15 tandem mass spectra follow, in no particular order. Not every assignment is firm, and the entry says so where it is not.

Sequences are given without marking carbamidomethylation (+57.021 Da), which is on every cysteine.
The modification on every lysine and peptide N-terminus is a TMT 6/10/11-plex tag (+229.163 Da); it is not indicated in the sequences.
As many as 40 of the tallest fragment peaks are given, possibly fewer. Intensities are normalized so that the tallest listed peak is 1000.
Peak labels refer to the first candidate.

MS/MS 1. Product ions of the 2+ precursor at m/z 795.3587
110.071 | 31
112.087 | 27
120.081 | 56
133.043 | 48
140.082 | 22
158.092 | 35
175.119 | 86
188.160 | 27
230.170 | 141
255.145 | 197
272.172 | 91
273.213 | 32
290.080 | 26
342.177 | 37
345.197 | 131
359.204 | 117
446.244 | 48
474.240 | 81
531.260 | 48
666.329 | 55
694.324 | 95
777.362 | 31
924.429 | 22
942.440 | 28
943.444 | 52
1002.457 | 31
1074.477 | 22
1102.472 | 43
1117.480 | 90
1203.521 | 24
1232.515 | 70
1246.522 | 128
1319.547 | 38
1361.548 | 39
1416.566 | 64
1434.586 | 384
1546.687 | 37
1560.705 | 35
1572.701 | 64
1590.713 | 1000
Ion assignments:
y1: 175.119
y2: 272.172
y3: 359.204
b1: 345.197
b2: 474.240
b3: 531.260
b4: 694.324
b6: 942.440
b7: 1102.472
y1-NH3: 158.092
y2-NH3: 255.145
y3-NH3: 342.177
b5-H2O: 777.362
b6-H2O: 924.429
a2: 446.244
a4: 666.329
a7: 1074.477
Imm-R-NH3: 112.087
Imm-F: 120.081
Imm-C(cam): 133.043
tag ion: 230.170
Top hit: DEGYTFCESPR
Confidence in the match: 99%
Not ruled out: none
Theoretical neutral mass: 1588.7031 Da
Precursor error: -0.1 ppm
Source protein: Mucin-5AC (MUC5AC, P98088)

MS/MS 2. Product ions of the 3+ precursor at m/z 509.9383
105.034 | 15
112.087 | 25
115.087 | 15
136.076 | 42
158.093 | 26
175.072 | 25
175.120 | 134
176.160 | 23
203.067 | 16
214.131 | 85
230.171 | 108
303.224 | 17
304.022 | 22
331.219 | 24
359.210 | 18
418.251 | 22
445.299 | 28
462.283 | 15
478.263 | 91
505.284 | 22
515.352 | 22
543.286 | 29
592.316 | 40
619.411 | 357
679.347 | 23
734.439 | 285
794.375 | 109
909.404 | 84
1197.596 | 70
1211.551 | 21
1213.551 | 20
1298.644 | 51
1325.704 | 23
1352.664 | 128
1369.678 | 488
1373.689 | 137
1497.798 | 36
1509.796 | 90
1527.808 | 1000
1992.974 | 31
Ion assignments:
y1: 175.120
y3: 619.411
y4: 734.439
y9: 1197.596
b1: 331.219
b2: 418.251
b3: 505.284
b4: 592.316
b5: 679.347
b6: 794.375
b7: 909.404
y1-NH3: 158.093
y2-NH3: 515.352
y4-NH3(2+): 359.210
a1: 303.224
precursor: 1527.808
Imm-R-NH3: 112.087
tag ion: 230.171
Top hit: TSSSSDDSKR
Confidence in the match: 99%
Not ruled out: none
Theoretical neutral mass: 1526.7942 Da
Precursor error: -0.7 ppm
Source protein: Palmitoyltransferase ZDHHC5 (ZDHHC5, Q9C0B5)
Position in protein: 583-592

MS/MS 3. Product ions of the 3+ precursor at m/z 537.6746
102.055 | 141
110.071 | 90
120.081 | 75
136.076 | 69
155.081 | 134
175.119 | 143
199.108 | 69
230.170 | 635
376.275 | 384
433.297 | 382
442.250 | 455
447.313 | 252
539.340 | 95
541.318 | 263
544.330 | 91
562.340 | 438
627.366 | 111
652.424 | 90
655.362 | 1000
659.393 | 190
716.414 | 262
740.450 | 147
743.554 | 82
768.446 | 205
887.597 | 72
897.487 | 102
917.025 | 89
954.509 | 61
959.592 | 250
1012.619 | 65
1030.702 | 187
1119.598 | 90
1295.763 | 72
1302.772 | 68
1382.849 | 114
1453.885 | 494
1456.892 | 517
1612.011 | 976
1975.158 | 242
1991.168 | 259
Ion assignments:
y1: 376.275
y2: 539.340
y3: 652.424
b5: 959.592
Imm-Y: 136.076
tag ion: 230.170
Top hit: GSLKDIYK
Confidence in the match: 90%
Not ruled out: none
Theoretical neutral mass: 1610.0012 Da
Precursor error: +0.5 ppm
Source protein: Zinc finger protein Helios (IKZF2, Q9UKS7)
Position in protein: 452-459

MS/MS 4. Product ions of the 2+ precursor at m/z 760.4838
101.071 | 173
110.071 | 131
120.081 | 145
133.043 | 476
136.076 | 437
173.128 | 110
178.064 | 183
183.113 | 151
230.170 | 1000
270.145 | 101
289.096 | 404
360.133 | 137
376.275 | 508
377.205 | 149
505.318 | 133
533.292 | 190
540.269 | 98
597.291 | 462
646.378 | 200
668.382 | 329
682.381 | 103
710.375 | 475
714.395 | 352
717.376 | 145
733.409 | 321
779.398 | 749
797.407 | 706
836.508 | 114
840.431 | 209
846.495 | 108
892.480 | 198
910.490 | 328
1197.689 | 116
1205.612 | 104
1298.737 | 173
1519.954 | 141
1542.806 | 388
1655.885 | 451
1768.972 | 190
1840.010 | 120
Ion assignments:
y1: 376.275
precursor: 1519.954
Imm-F: 120.081
tag ion: 230.170
Top hit: GITIFAVGVGK
Confidence in the match: 60%
Not ruled out: none

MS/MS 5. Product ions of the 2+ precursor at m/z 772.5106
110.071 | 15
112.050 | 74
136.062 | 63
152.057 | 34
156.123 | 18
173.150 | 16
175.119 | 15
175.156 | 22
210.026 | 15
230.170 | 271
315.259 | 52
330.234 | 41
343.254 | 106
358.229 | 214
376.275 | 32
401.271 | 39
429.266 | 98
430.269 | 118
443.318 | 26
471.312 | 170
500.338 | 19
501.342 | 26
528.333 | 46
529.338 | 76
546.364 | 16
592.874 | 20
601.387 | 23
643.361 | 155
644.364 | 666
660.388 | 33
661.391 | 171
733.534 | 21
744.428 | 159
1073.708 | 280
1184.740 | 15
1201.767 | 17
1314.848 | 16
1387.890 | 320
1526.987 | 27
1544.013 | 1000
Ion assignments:
y1: 376.275
y2: 733.534
y6: 1073.708
y7: 1201.767
y7(2+): 601.387
b1: 343.254
b2: 471.312
y7-NH3: 1184.740
y7-NH3(2+): 592.874
a1: 315.259
a2: 443.318
precursor: 1544.013
tag ion: 230.170
Top hit: LQPGSVKK
Confidence in the match: 95%
Not ruled out: none
Theoretical neutral mass: 1543.0066 Da
Precursor error: +0.0 ppm

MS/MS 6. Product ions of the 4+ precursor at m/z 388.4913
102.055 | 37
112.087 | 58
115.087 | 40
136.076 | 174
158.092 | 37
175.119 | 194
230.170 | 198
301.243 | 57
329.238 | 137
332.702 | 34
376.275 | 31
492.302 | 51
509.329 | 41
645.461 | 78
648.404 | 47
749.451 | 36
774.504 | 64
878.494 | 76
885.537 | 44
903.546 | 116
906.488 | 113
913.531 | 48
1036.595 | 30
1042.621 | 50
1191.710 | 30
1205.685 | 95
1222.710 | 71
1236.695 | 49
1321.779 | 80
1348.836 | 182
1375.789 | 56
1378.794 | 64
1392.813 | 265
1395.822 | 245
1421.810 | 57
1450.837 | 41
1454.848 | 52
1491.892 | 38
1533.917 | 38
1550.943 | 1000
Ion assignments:
y1: 175.119
y3: 645.461
y4: 774.504
y5: 903.546
y7: 1222.710
b1: 329.238
b2: 492.302
b3: 648.404
b5: 906.488
y1-NH3: 158.092
y5-H2O: 885.537
y6-NH3: 1042.621
y7-NH3: 1205.685
a1: 301.243
a5: 878.494
precursor: 1550.943
Imm-E: 102.055
Imm-R-NH3: 112.087
Imm-Y: 136.076
tag ion: 230.170
Top hit: VYREELKR
Confidence in the match: 99%
Not ruled out: none
Theoretical neutral mass: 1549.9346 Da
Precursor error: +1.0 ppm
Source protein: Annexin A1 (ANXA1, P04083)
Position in protein: 155-162

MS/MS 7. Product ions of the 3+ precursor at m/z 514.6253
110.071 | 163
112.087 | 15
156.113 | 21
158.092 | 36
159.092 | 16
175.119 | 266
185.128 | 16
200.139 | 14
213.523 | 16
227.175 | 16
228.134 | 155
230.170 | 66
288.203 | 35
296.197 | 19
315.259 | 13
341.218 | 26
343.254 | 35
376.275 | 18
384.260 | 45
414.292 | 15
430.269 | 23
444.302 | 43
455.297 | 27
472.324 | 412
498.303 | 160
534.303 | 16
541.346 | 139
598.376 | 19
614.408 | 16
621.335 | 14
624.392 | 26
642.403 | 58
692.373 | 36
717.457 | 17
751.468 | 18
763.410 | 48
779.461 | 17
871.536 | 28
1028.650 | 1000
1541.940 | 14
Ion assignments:
y1: 175.119
y4: 534.303
y5: 621.335
y6: 692.373
y7: 763.410
b1: 343.254
b2: 444.302
b4: 642.403
b5: 779.461
y1-NH3: 158.092
b4-H2O: 624.392
a1: 315.259
a4: 614.408
a5: 751.468
Imm-H: 110.071
Imm-R-NH3: 112.087
tag ion: 230.170
Top hit: LTPTHAASPVYR
Confidence in the match: 99%
Not ruled out: none
Theoretical neutral mass: 1540.8565 Da
Precursor error: -1.6 ppm
Source protein: Sorting nexin-33 (SNX33, Q8WV41)
Position in protein: 254-265

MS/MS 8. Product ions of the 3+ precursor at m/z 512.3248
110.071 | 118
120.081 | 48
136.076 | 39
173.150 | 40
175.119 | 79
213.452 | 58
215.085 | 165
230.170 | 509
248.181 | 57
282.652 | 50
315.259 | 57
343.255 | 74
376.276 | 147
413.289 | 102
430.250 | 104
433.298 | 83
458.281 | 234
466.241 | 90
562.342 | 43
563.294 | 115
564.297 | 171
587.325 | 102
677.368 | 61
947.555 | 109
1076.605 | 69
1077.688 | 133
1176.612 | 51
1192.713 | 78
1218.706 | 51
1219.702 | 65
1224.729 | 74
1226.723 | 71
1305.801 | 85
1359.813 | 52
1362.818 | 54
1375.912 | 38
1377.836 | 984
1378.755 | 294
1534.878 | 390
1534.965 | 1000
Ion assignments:
y1: 376.276
y5: 1077.688
y6: 1192.713
b1: 343.255
b2: 458.281
a1: 315.259
precursor: 1534.965
tag ion: 230.170
Top hit: LDNVMKK
Confidence in the match: 90%
Not ruled out: none
Theoretical neutral mass: 1533.9521 Da
Precursor error: +0.3 ppm
Source protein: Syntaxin-6 (STX6, O43752)
Position in protein: 215-221

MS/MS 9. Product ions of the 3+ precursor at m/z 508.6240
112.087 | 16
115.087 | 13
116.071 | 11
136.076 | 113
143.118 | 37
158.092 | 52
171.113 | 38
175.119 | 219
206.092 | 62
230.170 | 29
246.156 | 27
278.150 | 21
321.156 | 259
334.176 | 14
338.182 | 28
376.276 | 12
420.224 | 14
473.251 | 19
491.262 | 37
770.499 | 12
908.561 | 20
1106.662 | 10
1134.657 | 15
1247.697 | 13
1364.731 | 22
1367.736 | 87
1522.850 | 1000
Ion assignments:
y1: 175.119
b4: 908.561
b6: 1134.657
y1-NH3: 158.092
a6: 1106.662
Imm-R-NH3: 112.087
tag ion: 230.170
Top hit: SKFSPENTR
Confidence in the match: 90%
Not ruled out: none
Theoretical neutral mass: 1522.8509 Da
Precursor error: -0.5 ppm

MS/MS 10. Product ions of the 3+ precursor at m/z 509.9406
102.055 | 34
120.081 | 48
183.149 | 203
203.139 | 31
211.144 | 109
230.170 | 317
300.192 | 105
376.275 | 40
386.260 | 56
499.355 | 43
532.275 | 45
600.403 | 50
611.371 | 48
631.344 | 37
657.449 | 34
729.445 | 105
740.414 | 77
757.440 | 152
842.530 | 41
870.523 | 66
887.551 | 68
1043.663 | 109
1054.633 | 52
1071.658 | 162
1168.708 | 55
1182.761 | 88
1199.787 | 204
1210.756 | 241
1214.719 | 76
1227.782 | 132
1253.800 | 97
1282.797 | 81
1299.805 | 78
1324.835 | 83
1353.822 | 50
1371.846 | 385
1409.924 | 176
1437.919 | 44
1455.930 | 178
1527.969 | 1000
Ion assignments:
y1: 376.275
b3: 532.275
b4: 631.344
Imm-F: 120.081
tag ion: 230.170
Top hit: ACAVVFDCK
Confidence in the match: 90%
Not ruled out: none
Theoretical neutral mass: 1526.7991 Da
Precursor error: +0.6 ppm

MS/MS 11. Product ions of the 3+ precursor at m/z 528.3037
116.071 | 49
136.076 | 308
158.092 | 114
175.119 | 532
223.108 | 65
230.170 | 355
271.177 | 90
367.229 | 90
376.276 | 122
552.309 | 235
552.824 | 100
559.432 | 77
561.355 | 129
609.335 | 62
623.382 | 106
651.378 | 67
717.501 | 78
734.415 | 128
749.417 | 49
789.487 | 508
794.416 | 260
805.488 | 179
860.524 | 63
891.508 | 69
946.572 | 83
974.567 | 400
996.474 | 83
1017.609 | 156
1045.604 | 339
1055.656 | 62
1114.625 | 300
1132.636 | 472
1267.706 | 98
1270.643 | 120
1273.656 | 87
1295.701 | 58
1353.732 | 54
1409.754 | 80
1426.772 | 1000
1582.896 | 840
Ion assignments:
y1: 175.119
y5: 609.335
y7: 794.416
y9: 996.474
b3: 789.487
b4: 860.524
b5: 974.567
b6: 1045.604
b7: 1132.636
b8: 1295.701
y1-NH3: 158.092
y2-NH3: 271.177
b7-H2O: 1114.625
a1: 559.432
a5: 946.572
a6: 1017.609
a8: 1267.706
precursor: 1582.896
Imm-Y: 136.076
tag ion: 230.170
Top hit: KSDANASYLR
Confidence in the match: 99%
Not ruled out: none
Theoretical neutral mass: 1581.8881 Da
Precursor error: +0.8 ppm
Source protein: Ankyrin-3 (ANK3, Q12955)
Position in protein: 38-47

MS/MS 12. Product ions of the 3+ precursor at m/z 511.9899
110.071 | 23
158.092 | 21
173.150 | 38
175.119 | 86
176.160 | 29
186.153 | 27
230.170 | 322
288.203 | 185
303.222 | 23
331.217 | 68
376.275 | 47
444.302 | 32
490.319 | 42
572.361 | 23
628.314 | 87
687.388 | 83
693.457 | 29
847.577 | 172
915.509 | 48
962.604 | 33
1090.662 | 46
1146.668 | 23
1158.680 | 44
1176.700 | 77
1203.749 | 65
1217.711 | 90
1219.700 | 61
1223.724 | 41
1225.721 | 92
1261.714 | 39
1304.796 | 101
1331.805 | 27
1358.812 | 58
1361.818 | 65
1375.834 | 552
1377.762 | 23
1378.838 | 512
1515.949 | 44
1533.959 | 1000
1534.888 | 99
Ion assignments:
y1: 376.275
y2: 490.319
y3: 847.577
y4: 962.604
y5: 1090.662
y6: 1203.749
b1: 331.217
b2: 444.302
b3: 572.361
b4: 687.388
b6: 1158.680
a1: 303.222
precursor: 1533.959
tag ion: 230.170
Top hit: TIQDKNK
Confidence in the match: 99%
Not ruled out: none
Theoretical neutral mass: 1532.9495 Da
Precursor error: -1.0 ppm
Source protein: Desmoplakin (DSP, P15924)

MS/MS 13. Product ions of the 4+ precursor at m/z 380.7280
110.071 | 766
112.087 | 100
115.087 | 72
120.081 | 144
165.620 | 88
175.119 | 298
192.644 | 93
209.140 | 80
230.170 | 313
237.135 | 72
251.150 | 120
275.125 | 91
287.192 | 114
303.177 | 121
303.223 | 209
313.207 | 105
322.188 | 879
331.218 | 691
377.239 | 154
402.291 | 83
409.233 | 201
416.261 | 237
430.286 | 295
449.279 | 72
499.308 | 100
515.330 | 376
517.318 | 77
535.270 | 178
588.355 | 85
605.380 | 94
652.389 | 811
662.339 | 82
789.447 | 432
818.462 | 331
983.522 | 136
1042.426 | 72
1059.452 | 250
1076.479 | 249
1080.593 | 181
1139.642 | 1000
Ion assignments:
y1: 175.119
y2: 303.177
y3: 416.261
y4: 515.330
y5: 652.389
y6: 789.447
b1: 331.218
b2: 430.286
b3: 517.318
b3-H2O: 499.308
a1: 303.223
a2: 402.291
HV-CO internal: 209.140
HV internal: 237.135
LH internal: 251.150
HH internal: 275.125
Imm-H: 110.071
Imm-R-NH3: 112.087
tag ion: 230.170
Top hit: TVSTLHHVLQR
Confidence in the match: 99%
Not ruled out: none
Theoretical neutral mass: 1518.8834 Da
Precursor error: -0.3 ppm
Source protein: Pyridoxal kinase (PDXK, O00764)
Position in protein: 259-269

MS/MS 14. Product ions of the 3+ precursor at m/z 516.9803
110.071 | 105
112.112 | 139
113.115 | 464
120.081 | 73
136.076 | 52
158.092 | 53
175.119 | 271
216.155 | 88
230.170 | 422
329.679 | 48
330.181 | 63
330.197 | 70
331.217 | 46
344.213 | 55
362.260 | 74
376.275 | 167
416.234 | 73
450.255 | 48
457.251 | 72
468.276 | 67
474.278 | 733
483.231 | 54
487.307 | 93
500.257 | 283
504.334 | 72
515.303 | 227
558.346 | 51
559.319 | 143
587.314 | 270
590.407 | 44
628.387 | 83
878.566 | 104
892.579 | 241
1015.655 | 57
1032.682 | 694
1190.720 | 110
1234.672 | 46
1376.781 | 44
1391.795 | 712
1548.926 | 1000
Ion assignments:
y1: 175.119
y8: 1190.720
b2: 416.234
b3: 515.303
b4: 628.387
y1-NH3: 158.092
a1: 331.217
a3: 487.307
precursor: 1548.926
Imm-F: 120.081
tag ion: 230.170
Top hit: EGVIQNFKR
Confidence in the match: 90%
Not ruled out: none
Theoretical neutral mass: 1547.9190 Da
Precursor error: +0.1 ppm
Source protein: Afadin (AFDN, P55196)
Position in protein: 151-159

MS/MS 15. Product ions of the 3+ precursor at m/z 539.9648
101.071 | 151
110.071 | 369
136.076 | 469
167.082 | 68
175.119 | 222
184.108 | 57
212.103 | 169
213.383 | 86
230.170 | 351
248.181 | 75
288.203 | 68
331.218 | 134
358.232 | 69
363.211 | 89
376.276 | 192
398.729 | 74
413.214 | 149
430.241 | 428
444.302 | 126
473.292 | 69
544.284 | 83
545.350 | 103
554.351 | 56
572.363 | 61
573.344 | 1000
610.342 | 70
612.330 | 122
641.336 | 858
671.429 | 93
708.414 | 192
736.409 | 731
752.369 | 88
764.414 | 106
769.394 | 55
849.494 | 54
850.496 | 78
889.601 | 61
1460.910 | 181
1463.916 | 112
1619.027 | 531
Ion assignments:
y1: 175.119
y4: 430.241
y5: 544.284
y6: 641.336
y7: 769.394
b1: 331.218
b2: 444.302
b3: 573.344
b4: 736.409
b5: 849.494
y4-NH3: 413.214
y7-NH3: 752.369
a3: 545.350
a4: 708.414
PN-CO internal: 184.108
PN internal: 212.103
Imm-Q: 101.071
Imm-Y: 136.076
tag ion: 230.170
Top hit: TIEYLQPNPASR
Confidence in the match: 99%
Not ruled out: none
Theoretical neutral mass: 1616.8725 Da
Precursor error: +0.0 ppm

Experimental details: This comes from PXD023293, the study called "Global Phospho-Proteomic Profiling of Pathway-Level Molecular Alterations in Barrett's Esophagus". The sample material stems from Homo sapiens. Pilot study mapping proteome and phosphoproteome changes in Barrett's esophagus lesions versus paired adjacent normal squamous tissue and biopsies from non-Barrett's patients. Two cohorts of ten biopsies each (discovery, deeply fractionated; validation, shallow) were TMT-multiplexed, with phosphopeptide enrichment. Proteolysis: trypsin. Measured on Q Exactive HF-X. Charge deconvolution was applied to those fragments whose charge was readable.